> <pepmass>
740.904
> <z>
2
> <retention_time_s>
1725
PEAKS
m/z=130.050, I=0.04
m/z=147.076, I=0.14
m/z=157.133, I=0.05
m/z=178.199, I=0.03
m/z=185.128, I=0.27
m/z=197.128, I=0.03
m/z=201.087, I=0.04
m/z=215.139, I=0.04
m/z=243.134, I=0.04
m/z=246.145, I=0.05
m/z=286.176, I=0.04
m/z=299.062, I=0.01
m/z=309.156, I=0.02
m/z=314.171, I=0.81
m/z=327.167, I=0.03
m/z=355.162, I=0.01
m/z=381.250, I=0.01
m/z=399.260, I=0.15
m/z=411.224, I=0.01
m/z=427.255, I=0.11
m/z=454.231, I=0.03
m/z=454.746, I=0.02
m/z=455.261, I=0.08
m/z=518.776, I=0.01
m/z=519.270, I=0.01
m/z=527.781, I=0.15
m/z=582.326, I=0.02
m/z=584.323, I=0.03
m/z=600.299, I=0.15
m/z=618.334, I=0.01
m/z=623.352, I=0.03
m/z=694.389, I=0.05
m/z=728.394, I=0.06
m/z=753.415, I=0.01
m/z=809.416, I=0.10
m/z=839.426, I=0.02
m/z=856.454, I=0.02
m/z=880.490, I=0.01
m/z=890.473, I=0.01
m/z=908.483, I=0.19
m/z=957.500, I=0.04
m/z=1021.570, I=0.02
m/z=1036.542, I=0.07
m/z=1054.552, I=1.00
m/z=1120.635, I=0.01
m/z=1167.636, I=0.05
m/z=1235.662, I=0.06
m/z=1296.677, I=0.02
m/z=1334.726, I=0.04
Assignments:
y1 +Q	147.076
y2 +V	246.145
y6	600.299
y7 +K	728.394
y8 +Q	856.454
y9 +T	957.500
y10 +P	1054.552
y10^2+	527.781
y11 +I	1167.636
y11^2+	584.323
y12 +E	1296.677
b2 +IA	185.128
b3 +E	314.171
b4 +I	427.255
b7 +PTQ	753.415
b11	1120.635
b12 +D	1235.662
b12^2+	618.334
b13 +V	1334.726
y1-NH3	130.050
y8-NH3	839.426
y10-H2O	1036.542
y10-H2O^2+	518.776
y10-NH3^2+	519.270
a2	157.133
a3	286.176
a4	399.260
int. AE	201.087
int. EI-CO	215.139
int. EI	243.134
int. PTQ-H2O	309.156
int. PTQ	327.167
int. PAAD	355.162
int. AEIP	411.224
int. PAADV	454.231
int. PTQK	455.261
int. PTQKPA	623.352
Sequence: IAEIPTQKPAADVQ
Est. probability: 0.99
PTMs: none
Calculated monoisotopic mass: 1479.7933 Da
Intensity explained: 88%
Bond coverage: 10 of 13
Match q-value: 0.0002
From protein: Uncharacterized protein (LOC112291799, A0A2K1JIX3)
Organism: Physcomitrium patens
Stretches of unproven order: I1-A2, P9-A11

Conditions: Species: Physcomitrium patens. The sample: material: gametophore; extract: endogenous peptides. No protease was added before measurement. Acquisition: HCD on Q Exactive HF.